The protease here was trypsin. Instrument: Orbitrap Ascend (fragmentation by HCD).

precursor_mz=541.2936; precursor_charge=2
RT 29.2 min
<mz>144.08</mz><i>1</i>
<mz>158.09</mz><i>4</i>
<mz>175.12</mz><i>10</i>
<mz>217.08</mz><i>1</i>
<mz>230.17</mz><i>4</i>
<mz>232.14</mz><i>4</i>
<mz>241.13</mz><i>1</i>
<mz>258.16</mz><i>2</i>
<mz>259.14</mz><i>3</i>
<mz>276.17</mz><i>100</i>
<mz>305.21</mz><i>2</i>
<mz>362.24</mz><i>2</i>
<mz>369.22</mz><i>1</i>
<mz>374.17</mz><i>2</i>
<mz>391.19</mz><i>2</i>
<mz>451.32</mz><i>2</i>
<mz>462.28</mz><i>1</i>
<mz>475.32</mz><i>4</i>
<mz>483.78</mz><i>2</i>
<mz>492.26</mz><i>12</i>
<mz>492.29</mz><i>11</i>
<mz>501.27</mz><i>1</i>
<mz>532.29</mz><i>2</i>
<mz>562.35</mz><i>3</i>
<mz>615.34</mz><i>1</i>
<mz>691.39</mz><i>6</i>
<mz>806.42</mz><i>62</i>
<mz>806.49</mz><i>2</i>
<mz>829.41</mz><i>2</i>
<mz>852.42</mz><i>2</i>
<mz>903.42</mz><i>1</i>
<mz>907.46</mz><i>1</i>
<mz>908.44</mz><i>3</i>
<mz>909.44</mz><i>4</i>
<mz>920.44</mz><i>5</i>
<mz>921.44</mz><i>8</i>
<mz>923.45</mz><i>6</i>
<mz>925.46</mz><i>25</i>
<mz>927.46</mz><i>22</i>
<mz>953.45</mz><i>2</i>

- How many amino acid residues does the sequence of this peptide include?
  A total of 7 residues.

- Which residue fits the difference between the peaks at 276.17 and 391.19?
  A difference of 115.02 is observed; it matches aspartate (D), residue mass 115.03.

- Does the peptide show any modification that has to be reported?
  Yes, record a TMTpro tag on the N-terminus.

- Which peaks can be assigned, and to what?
  y1-NH3 158.09
y1 175.12
internal-SE 217.08
y2-H2O 258.16
y2-NH3 259.14
y2 276.17
cleaved tag 305.21
b1 362.24
y3-NH3 374.17
y3 391.19
b2 475.32
prec-H2O++ 532.29
b3 562.35
b4 691.39
b5 806.42

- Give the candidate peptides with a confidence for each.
  [+304.2071]-GLSEDTR
Certainty: 0.99